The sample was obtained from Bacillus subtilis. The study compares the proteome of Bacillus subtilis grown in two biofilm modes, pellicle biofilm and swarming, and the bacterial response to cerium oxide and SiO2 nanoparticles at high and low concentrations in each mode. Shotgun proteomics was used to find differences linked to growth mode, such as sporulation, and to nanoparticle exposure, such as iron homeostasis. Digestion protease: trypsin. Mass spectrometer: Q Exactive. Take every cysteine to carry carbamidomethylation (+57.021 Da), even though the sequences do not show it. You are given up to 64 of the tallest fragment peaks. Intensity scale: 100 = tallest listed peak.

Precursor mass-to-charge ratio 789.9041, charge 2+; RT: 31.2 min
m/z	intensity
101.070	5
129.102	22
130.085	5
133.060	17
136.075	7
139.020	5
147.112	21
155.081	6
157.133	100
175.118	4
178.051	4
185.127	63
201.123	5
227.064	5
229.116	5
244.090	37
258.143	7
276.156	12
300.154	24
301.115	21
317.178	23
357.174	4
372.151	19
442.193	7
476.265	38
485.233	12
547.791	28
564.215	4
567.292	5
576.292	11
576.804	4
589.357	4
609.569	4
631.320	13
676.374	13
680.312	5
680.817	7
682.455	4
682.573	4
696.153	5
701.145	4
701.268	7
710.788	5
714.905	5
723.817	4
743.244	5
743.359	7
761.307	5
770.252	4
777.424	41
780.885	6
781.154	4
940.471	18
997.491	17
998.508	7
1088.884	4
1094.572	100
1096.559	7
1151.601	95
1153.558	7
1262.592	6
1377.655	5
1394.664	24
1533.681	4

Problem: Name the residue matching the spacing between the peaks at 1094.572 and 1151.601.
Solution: The peaks are 57.029 apart, matching glycine (G) with residue mass 57.021.

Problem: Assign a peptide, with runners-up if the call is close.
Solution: AIDQGPGYTSISLEK
Confidence: confident, 99%

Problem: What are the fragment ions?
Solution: 157.13 [a2] | 1094.57 [y10] | 1151.60 [y11] | 185.13 [b2] | 777.42 [y7] | 476.27 [y4] | 244.09 [int. DQ] | 547.79 [y10++] | 300.15 [b3] | 1394.66 [y13] | 129.10 [y1-H2O] | 301.12 [int. DQG] | 147.11 [y1] | 631.32 [y12-H2O++] | 485.23 [b5] | 276.16 [y2] | 576.29 [y11++] | 258.14 [y2-H2O] | 136.08 [immonium Y] | 780.89 [precursor-H2O++] | 155.08 [int. GP] | 1377.66 [y13-NH3] | 201.12 [int. SI] | 130.09 [y1-NH3] | 567.29 [y11-H2O++] | 229.12 [int. ID] | 101.07 [immonium Q] | 357.17 [int. IDQ] | 589.36 [y5]

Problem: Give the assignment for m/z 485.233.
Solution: The m/z 485.233 peak is b5, meaning the first 5 residues (AIDQG), charge 1+.